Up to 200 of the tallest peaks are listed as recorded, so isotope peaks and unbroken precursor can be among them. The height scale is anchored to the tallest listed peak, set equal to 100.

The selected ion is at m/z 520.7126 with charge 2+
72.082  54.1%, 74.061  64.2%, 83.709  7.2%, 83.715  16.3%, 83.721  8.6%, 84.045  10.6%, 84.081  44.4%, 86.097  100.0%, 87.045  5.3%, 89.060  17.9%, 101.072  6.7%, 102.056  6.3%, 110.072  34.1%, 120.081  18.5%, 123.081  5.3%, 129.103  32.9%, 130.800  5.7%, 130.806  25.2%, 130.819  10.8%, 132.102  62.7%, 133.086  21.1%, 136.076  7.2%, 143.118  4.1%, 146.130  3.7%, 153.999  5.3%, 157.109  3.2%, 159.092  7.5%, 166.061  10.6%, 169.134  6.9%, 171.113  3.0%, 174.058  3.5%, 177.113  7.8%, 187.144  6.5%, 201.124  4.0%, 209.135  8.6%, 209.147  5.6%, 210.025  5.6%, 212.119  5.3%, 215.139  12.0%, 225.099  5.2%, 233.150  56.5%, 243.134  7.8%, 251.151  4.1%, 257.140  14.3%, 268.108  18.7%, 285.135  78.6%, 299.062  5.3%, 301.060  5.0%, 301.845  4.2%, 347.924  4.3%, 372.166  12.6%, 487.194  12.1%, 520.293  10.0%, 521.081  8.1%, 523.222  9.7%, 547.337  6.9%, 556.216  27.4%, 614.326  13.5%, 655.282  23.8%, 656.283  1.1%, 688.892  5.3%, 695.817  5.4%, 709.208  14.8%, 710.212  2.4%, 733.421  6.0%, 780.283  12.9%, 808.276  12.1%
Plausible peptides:
* SHDAYMCTL - 0.80
Annotation: 74.061 [imm(T)], 86.097 [imm(L/I)], 110.072 [imm(H)], 132.102 [y1], 136.076 [imm(Y)], 215.139 [y2-H2O], 225.099 [b2], 233.150 [y2], 487.194 [internal HDAY], 556.216 [b5-H2O], 780.283 [a7], 808.276 [b7]

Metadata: Source species: Homo sapiens. Experimental condition: material: leukemic blasts; clinical group: acute myeloid leukemia; extract: MHC class I peptides. A protease was not used on the sample before the peptides were measured. For these measurements the instrument was Q Exactive HF.